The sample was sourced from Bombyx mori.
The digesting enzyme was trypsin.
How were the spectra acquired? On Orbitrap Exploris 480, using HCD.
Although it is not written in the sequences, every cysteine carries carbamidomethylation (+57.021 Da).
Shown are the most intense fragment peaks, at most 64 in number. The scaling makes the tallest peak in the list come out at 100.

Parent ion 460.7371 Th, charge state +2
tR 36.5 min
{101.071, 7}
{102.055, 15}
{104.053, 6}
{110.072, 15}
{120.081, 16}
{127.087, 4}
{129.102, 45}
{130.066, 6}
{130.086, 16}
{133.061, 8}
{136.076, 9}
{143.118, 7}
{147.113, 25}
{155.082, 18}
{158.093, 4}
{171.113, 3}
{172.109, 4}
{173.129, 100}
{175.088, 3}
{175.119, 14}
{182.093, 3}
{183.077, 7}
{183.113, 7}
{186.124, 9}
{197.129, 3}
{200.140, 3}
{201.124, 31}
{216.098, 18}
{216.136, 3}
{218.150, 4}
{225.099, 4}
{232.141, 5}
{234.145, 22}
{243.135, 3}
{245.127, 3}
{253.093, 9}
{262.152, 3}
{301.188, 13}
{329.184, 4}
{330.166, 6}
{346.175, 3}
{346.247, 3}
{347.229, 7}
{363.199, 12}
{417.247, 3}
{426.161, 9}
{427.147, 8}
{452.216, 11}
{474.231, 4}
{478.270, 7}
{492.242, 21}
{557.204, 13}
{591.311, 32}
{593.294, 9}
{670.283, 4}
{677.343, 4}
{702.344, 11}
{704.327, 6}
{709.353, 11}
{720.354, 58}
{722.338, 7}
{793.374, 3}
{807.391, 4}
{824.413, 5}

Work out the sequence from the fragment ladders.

The precursor ion (m/z 460.7371, charge 2+) has a neutral mass of 919.460 Da.

Beginning at water plus a proton (19.018), read the y ions from the C-terminus:
y1 175.119: +156.101 = R
y2 262.152: +87.033 = S
y3 363.199: +101.047 = T
y4 492.242: +129.043 = E
y5 591.311: +99.069 = V
y6 720.354: +129.043 = E
Spacing between the final y ion and MH+: 200.11 = maybe L/I + S, or T + V; order not shown

The b-ion series, read from the N-terminus, with a start of 1.007 (one proton):
b2 201.124: +200.117 = maybe L/I + S, or T + V; order not shown
b3 330.166: +129.042 = E

These steps get as far as [gap 200.117]EVETSR, leaving the gaps open.

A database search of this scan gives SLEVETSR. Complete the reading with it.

200.117 Da is SL, whose residues add up to 200.116.
Peptide mass: 919.461 Da (calculated).

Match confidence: 99%
Fragment annotation:
mz,ion
102.055,Imm-E
158.093,y1-NH3
173.129,a2
175.119,y1
183.113,b2-H2O
201.124,b2
243.135,int. LE
245.127,y2-NH3
262.152,y2
330.166,b3
346.175,y3-NH3
363.199,y3
474.231,y4-H2O
492.242,y4
591.311,y5
702.344,y6-H2O
720.354,y6